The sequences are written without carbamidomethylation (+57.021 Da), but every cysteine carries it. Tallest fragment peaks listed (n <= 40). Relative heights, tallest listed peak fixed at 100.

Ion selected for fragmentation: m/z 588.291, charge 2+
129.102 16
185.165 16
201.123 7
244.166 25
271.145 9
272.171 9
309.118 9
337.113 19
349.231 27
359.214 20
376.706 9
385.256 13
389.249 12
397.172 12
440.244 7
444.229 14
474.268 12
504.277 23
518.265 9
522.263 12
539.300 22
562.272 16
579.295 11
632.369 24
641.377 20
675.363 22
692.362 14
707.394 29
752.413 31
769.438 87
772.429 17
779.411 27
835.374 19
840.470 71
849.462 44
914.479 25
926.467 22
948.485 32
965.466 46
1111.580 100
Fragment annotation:
ion	m/z
y3	389.249
y4	504.277
y5	632.369
y6	779.411
b4	397.172
y7-CH4SO	772.429
parent-H2O 2+	579.295
Hits: {"(-17.03)-QLDGM(+15.99)KDTLR": "very likely, 90%"}
Mods: cyclisation to pyroglutamate on the N-terminus and oxidation on M5; Formula: C48H82N14O18S; Explained intensity: 13%; Bond coverage: 4 of 9; Organism: Chlamydomonas reinhardtii; Measured neutral mass: 1174.567 Da; Residues whose order the peaks leave open: Q1-G4, T8-R10

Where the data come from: Organism of origin: Chlamydomonas reinhardtii. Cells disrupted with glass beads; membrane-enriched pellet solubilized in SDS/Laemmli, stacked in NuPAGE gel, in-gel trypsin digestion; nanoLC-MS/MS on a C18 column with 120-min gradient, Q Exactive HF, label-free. Experimental condition: material: cells, membrane-enriched pellet; treatment: UV-B; time: 16 h; medium: High Salt Medium. Proteins were digested with trypsin. Mass spectrometer used: Q Exactive HF.